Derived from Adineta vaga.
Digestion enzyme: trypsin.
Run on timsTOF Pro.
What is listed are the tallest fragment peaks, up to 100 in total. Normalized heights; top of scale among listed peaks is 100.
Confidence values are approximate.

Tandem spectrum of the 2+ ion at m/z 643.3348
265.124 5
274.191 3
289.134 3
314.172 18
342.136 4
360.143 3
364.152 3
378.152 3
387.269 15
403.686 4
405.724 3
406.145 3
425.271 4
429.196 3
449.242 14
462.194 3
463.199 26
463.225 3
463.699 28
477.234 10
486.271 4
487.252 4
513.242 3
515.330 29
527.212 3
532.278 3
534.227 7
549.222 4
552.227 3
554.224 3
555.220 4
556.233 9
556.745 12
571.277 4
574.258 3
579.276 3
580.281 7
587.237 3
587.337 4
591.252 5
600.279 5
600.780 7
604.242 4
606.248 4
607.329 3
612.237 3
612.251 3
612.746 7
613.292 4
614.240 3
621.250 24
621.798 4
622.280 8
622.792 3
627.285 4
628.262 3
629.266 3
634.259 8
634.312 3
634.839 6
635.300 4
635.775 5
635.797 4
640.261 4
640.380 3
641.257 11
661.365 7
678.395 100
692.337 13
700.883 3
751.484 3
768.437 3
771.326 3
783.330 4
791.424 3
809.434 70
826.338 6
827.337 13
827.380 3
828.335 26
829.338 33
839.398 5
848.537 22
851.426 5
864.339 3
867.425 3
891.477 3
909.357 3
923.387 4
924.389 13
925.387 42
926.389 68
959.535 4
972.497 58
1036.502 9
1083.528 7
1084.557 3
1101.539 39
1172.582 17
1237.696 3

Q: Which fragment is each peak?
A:
  314.172 b3
  364.152 AEY internal
  387.269 y3
  449.242 a4
  477.234 b4
  515.330 y4
  661.365 y5-NH3
  678.395 y5
  809.434 y6
  972.497 y7
  1083.528 y8-H2O
  1101.539 y8
  1172.582 y9

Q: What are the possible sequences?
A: {"LAEYMYQVLR": "firm"}